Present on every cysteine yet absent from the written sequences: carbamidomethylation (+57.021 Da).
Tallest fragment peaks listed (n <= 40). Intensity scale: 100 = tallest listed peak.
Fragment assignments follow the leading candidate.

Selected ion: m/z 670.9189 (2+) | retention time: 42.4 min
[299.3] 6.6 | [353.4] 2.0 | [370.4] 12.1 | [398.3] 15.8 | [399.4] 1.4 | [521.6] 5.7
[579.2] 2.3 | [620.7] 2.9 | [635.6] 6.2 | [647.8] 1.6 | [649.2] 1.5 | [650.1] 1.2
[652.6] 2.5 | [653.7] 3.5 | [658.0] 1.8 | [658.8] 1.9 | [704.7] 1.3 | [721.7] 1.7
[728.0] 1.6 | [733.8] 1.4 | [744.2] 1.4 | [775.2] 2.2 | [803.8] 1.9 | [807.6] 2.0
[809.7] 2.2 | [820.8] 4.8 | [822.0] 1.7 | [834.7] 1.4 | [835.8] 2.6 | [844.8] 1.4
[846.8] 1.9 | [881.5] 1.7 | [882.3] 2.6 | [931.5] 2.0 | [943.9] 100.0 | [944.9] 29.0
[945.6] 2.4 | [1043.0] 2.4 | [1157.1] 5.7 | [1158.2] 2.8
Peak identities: y4 (521.6); y5 (620.7); y8 (943.9); y9 (1043.0); y10 (1157.1); y10 2+ (579.2); b3 (299.3); b4 (398.3); b8 (820.8); a4 (370.4); b4 M+1 (399.4); y8 M+1 (944.9); y10 M+1 (1158.2)
Assignment: LANVPIIVFINK (near certain, 99%)
Formula: C65H109N15O15
Share of listed intensity explained: 78%
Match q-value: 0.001
From protein: Translation initiation factor IF-2 (infB, Q6MTQ0)
Measured neutral mass: 1339.823 Da
Order not shown by the fragments: L1-A2, P5-I7, F9-K12

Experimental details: Species in the dataset: Mycoplasmoides genitalium G37 and Mycoplasma mycoides subsp. capri str. GM12. The study tests whether the surface protein hexosylation system, which uses hexoses cleaved from exogenous oligosaccharides, is conserved in minimal-genome mycoplasmas, including the synthetic minimal bacterium JCVI-Syn3A. Membrane-enriched proteins were digested and analysed by LC-MS/MS to find hexosylated peptides and sites. The sample: strain: JCVI-Syn3A; material: membrane-enriched cell fraction; genotype: synthetic minimal genome; medium: SP4 medium with 3 mg/mL maltose; time: stationary phase; extract: trypsin/Lys-C digest, C18 cleanup. Proteolysis: trypsin. The data come from LTQ Orbitrap Velos Pro. Fragment m/z values are accurate only to about 0.5.